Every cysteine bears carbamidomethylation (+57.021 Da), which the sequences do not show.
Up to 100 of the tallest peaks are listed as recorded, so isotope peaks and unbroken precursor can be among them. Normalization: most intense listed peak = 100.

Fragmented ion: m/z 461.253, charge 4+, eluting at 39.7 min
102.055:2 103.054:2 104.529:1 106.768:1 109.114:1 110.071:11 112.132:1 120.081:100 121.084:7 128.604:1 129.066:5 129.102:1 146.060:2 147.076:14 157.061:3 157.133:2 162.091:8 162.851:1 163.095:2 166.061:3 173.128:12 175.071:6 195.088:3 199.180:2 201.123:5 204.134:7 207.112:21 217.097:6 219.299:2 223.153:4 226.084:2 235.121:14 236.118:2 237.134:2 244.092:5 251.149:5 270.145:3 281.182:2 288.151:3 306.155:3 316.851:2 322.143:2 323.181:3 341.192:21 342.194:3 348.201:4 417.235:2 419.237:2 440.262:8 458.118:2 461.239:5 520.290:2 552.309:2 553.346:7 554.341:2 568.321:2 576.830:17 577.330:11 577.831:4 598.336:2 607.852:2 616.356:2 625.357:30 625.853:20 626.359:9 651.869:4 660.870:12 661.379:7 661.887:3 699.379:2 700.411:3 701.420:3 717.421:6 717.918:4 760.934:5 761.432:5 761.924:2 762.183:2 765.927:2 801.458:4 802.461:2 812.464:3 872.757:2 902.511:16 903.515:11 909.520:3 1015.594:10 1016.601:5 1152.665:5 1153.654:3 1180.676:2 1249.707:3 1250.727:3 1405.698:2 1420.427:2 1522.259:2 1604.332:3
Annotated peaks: 204.134 is y2; 341.192 is y3; 440.262 is y4; 553.346 is y5; 700.411 is y6; 801.458 is y7; 902.511 is y8; 1015.594 is y9; 1152.665 is y10; 576.830 is y10^2; 1249.707 is y11; 625.357 is y11^2; 417.235 is y11^3; 660.870 is y12^2; 717.421 is y13^2; 760.934 is y14^2; 322.143 is b3; 129.102 is y1-H2O; 323.181 is y3-H2O; 568.321 is y10-NH3^2; 616.356 is y11-H2O^2; 651.869 is y12-H2O^2; 217.097 is b2-H2O; 207.112 is a2; 147.076 is internal SS-CO; 157.061 is internal SS-H2O; 173.128 is internal SI-CO; 175.071 is internal SS; 195.088 is internal HG; 201.123 is internal SI; 223.153 is internal HI-CO; 235.121 is internal PH; 237.134 is internal VH; 251.149 is internal HI; 306.155 is internal APH; 348.201 is internal PHI; 419.237 is internal IAPH; 110.071 is Imm-H; 120.081 is Imm-F; 121.084 is Imm-F M+1; 342.194 is y3 M+1; 577.330 is y10^2 M+1; 577.831 is y10^2 M+2; 625.853 is y11^2 M+1; 626.359 is y11^2 M+2; 717.918 is y13^2 M+1; 761.432 is y14^2 M+1; 802.461 is y7 M+1; 903.515 is y8 M+1; 1016.601 is y9 M+1
Peptide matches:
- FSSSIAPHITTFLVHGK: 0.99
Modified residues: none | Elemental formula: C86H132N22O23 | Calculated monoisotopic mass: 1840.9836 Da | Explained intensity: 80% | Backbone bonds with an ion: 13 of 16 | Order not shown by the fragments: F1-S3, G16-K17

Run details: Recorded for this sample: run type: standard. The data were collected using HCD fragmentation. Material: synthetic peptides.